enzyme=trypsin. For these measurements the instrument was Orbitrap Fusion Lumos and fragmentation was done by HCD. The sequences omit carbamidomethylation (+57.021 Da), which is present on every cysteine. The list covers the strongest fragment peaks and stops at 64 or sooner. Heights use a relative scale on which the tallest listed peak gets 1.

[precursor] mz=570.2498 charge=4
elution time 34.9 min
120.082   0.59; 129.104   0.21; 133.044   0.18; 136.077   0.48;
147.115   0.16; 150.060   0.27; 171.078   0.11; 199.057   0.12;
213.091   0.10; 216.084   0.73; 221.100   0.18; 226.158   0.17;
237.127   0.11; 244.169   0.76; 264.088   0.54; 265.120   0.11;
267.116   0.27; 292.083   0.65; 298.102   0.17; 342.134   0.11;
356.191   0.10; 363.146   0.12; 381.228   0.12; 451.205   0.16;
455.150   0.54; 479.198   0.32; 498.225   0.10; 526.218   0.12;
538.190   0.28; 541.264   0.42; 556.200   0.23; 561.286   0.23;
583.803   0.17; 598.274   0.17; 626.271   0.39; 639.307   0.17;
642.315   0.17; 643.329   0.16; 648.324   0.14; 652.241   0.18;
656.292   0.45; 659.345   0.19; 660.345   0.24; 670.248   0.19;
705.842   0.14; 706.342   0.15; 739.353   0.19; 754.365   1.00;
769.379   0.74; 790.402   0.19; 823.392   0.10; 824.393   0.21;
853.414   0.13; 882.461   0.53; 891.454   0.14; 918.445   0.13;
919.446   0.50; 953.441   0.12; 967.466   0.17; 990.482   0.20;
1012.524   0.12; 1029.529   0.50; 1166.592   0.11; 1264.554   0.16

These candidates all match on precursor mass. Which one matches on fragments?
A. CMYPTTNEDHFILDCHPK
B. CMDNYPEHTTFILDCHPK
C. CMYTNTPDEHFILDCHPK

Result: C, CMYTNTPDEHFILDCHPK. Matched b and y ions by option: 12 for A, 9 for B and 15 for C.

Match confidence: 99%
Explained peaks: 120.082 = immonium F, 129.104 = y1-H2O, 133.044 = a1, 136.077 = immonium Y, 147.115 = y1, 213.091 = int(PD), 226.158 = y2-H2O, 237.127 = int(YT-CO), 244.169 = y2, 264.088 = a2, 265.120 = int(YT), 292.083 = b2, 298.102 = int(CH), 342.134 = int(PDE), 381.228 = y3, 455.150 = b3, 479.198 = int(PDEH), 526.218 = int(LDCH), 538.190 = b4-H2O, 541.264 = y4, 556.200 = b4, 583.803 = y9^2, 626.271 = int(PDEHF), 648.324 = y10^2, 656.292 = y5, 670.248 = b5, 705.842 = y11^2, 706.342 = y11^2 13C, 739.353 = int(PDEHFI), 754.365 = y12^2, 769.379 = y6, 882.461 = y7, 1029.529 = y8, 1166.592 = y9